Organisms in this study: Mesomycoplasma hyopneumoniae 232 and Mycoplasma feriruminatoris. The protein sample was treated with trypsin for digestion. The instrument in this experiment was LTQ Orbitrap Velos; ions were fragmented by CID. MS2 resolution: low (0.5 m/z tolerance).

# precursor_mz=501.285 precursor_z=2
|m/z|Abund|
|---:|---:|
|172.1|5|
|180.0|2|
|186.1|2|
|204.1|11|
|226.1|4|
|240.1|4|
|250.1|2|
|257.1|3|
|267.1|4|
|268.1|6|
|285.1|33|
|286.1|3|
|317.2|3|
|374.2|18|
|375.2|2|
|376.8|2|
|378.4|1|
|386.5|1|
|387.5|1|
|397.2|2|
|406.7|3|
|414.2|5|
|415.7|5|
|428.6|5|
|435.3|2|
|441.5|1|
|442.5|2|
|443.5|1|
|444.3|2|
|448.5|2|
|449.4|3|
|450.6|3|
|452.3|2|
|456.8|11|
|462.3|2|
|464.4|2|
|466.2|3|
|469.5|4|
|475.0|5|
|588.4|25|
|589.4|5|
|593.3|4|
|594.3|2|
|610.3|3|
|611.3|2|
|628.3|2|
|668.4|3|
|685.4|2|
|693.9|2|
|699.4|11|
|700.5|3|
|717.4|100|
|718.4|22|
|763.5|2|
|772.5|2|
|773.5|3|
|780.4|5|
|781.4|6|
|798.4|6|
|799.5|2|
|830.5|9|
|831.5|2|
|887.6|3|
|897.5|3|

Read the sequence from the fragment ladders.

The precursor, m/z 501.285 with charge state 2+, has neutral mass 1000.555 Da.

The y-ion series, read from the C-terminus, with a start of 19.018 (water plus a proton):
y2 204.1: +185.1 = a gap, perhaps A + N, or G + K/Q
y3 317.2: +113.1 = L/I
y4 374.2: +57.0 = G
y6 588.4: +214.2 = a gap, perhaps D + V, or L/I + T
y7 717.4: +129.0 = E
y8 830.5: +113.1 = L/I
y9 887.6: +57.1 = G
From: last y ion; to: whole peptide (MH+); difference: 114.0 = N

From the N-terminus, the b series, with one proton (1.007) as its origin:
b2 172.1: +171.1 = a gap, perhaps G + N
b3 285.1: +113.0 = L/I
b4 414.2: +129.1 = E
b6 628.3: +214.1 = a gap, perhaps D + V, or L/I + T
b7 685.4: +57.1 = G
b8 798.4: +113.0 = L/I
Subtract the last b ion from the whole peptide (MH+, less water): 185.2 = a gap, perhaps A + N, or G + K/Q

Together the steps give NGLE{214.1}GL{185.1}, with each open stretch written as its mass. L is written for L/I.

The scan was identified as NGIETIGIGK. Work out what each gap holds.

The gap of 214.1 is TI, calculated 214.132.
The gap of 185.1 is GK, calculated 185.116.
The whole peptide comes to 1000.555 Da, against 1000.555 measured.

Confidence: 0.99
Annotated peaks: b2 (172.1) | y2 (204.1) | a3 (257.1) | b3-H2O (267.1) | b3-NH3 (268.1) | b3 (285.1) | y3 (317.2) | y4 (374.2) | y4+i (375.2) | b4-NH3 (397.2) | b4 (414.2) | y8(2+) (415.7) | y9(2+) (444.3) | y6 (588.4) | y6+i (589.4) | b6-H2O (610.3) | b6 (628.3) | b7-NH3 (668.4) | b7 (685.4) | y7-H2O (699.4) | y7-H2O+i (700.5) | y7 (717.4) | y7+i (718.4) | b8-H2O (780.4) | b8-NH3 (781.4) | b8 (798.4) | b8+i (799.5) | y8 (830.5) | y8+i (831.5) | y9 (887.6)